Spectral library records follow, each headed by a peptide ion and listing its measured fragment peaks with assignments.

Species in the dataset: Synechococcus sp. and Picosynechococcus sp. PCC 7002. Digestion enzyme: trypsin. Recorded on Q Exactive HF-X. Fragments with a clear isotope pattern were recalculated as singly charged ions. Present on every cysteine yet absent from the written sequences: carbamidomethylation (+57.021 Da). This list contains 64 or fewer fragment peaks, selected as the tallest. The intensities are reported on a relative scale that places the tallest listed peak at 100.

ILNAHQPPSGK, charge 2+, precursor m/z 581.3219
204.134 | 13 [y(2)]
209.103 | 4 [int(AH)]
209.913 | 17
227.175 | 15 [b(2)]
228.136 | 5 [int(LN)]
266.124 | 12 [int(HQ)]
291.166 | 5 [y(3)]
299.171 | 4 [int(LNA)]
323.147 | 5 [int(NAH)]
341.216 | 8 [b(3)]
357.174 | 9
388.218 | 16 [y(4)]
442.202 | 4
451.204 | 11 [int(NAHQ)]
467.258 | 8 [y(5)-H2O]
468.249 | 6 [y(5)-NH3]
485.270 | 100 [y(5)]
521.317 | 6 [a(5)]
549.312 | 6 [b(5)]
564.289 | 8
566.335 | 5
595.315 | 5 [y(6)-H2O]
596.304 | 16 [y(6)-NH3]
613.322 | 5 [y(6)]
661.326 | 4
677.367 | 12 [b(6)]
750.386 | 14 [y(7)]
821.428 | 9 [y(8)]
935.458 | 16 [y(9)]
Est. probability: 0.99

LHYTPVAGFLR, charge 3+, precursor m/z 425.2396
205.096 | 3 [int(GF)]
207.162 | 2
214.881 | 1
219.112 | 5
223.082 | 2
223.154 | 9 [a(2)]
234.122 | 16
237.123 | 80 [int(YT-CO)]
249.159 | 8
251.149 | 32 [b(2)]
258.170 | 7
265.118 | 7 [int(YT)]
271.176 | 6 [y(2)-NH3]
288.201 | 12 [y(2)]
308.172 | 10
318.183 | 2
320.135 | 3
336.165 | 4
377.228 | 3
396.202 | 3 [b(3)-H2O]
405.222 | 2
414.213 | 9 [b(3)]
433.218 | 3
435.270 | 5 [y(3)]
444.262 | 2
471.239 | 4
475.263 | 4 [y(4)-NH3]
487.778 | 4
490.308 | 2
492.292 | 61 [y(4)]
505.297 | 2
515.265 | 2 [b(4)]
545.211 | 2
554.268 | 2
572.281 | 5
586.833 | 2
605.374 | 14
674.104 | 2
702.427 | 33
742.416 | 4 [y(7)-NH3]
759.448 | 100 [y(7)]
896.508 | 51
Est. probability: 0.99